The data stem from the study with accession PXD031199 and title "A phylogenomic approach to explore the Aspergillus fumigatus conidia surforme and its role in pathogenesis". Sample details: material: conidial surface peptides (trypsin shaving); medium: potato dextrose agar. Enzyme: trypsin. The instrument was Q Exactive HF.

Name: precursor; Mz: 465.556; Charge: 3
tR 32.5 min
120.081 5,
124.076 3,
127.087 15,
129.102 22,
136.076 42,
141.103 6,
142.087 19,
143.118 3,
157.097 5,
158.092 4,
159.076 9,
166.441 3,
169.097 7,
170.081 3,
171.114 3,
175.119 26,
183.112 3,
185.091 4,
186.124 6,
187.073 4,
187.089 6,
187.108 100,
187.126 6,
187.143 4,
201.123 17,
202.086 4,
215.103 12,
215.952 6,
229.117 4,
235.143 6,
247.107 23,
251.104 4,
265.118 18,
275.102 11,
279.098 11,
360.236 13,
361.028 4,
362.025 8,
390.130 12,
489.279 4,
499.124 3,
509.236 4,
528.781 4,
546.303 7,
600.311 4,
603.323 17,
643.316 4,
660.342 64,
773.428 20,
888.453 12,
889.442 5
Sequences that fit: {"DVEYDLGGGEGKR": "confident"}
Elemental formula: C58H91N17O23
Theoretical neutral mass: 1393.6474 Da
Matched intensity: 63%
Cleavages seen: 9 of 12
Termini: one end was not made by the enzyme
Order not shown by the fragments: D1-V2, E3-Y4, G11-K12
Marked peaks:
120.081 5 <?>,
124.076 3 <?>,
127.087 15 <?>,
129.102 22 <?>,
136.076 42 <immonium Y>,
141.103 6 <?>,
142.087 19 <?>,
143.118 3 <internal-LG-CO>,
157.097 5 <?>,
158.092 4 <y1-NH3>,
159.076 9 <internal-GE-CO>,
166.441 3 <?>,
169.097 7 <?>,
170.081 3 <?>,
171.114 3 <internal-LG>,
175.119 26 <y1>,
183.112 3 <?>,
185.091 4 <?>,
186.124 6 <internal-GK>,
187.073 4 <internal-GE>,
187.089 6 <?>,
187.108 100 <a2>,
187.126 6 <?>,
187.143 4 <?>,
201.123 17 <internal-VE-CO>,
202.086 4 <?>,
215.103 12 <b2>,
215.952 6 <?>,
229.117 4 <internal-VE>,
235.143 6 <?>,
247.107 23 <?>,
251.104 4 <internal-YD-CO>,
265.118 18 <?>,
275.102 11 <?>,
279.098 11 <internal-YD>,
360.236 13 <y3>,
361.028 4 <?>,
362.025 8 <?>,
390.130 12 <?>,
489.279 4 <y4>,
499.124 3 <?>,
509.236 4 <?>,
528.781 4 <?>,
546.303 7 <y5>,
600.311 4 <?>,
603.323 17 <y6>,
643.316 4 <y7-NH3>,
660.342 64 <y7>,
773.428 20 <y8>,
888.453 12 <y9>,
889.442 5 <?>